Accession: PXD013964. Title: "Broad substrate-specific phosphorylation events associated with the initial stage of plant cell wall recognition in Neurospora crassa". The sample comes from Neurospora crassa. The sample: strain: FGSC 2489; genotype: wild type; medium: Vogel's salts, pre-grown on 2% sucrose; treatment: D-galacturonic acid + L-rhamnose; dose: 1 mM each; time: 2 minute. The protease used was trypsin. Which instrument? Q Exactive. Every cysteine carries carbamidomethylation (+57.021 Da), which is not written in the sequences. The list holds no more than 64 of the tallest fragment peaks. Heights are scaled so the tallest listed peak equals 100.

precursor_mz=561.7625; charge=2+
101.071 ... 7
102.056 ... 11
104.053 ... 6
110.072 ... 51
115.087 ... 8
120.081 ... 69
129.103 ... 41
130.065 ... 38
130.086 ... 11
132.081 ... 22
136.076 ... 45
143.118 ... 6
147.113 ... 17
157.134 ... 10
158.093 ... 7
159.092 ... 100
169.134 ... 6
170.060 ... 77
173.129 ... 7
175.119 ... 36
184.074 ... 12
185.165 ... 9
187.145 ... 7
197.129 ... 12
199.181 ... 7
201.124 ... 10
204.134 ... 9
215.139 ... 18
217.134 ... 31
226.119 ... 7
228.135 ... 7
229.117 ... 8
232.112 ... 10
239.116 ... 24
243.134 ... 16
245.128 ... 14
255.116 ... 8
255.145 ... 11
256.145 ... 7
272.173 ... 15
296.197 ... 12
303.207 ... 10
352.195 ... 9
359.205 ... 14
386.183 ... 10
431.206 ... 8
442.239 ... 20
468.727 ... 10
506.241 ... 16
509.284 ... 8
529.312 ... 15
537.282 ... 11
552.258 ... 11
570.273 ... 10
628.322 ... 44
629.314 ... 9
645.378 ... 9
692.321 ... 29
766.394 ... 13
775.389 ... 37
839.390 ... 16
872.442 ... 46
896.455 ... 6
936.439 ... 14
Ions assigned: 104.053: imm(M); 120.081: imm(F); 158.093: y1-NH3; 159.092: imm(W); 175.119: y1; 255.145: y2-NH3; 256.145: a2; 272.173: y2; 359.205: y3; 431.206: b3; 442.239: y4-CH4SO; 468.727: y7²⁺; 506.241: y4; 628.322: y5-CH4SO; 692.321: y5; 775.389: y6-CH4SO; 839.390: y6; 872.442: y7-CH4SO; 936.439: y7
Best hit: WPFWM(ox)SPR [99%]
Modified residues: oxidation on M5
Formula: C55H71N13O11S
Calculated mass: 1121.5117 Da
Precursor mass error: -1.1 ppm
Bonds covered: 7 of 7
Protein match: threonine--tRNA ligase (NCU02380, V5IKE8)
Position in protein: 659-666
Observed mass: 1121.510 Da
Stretches of unproven order: none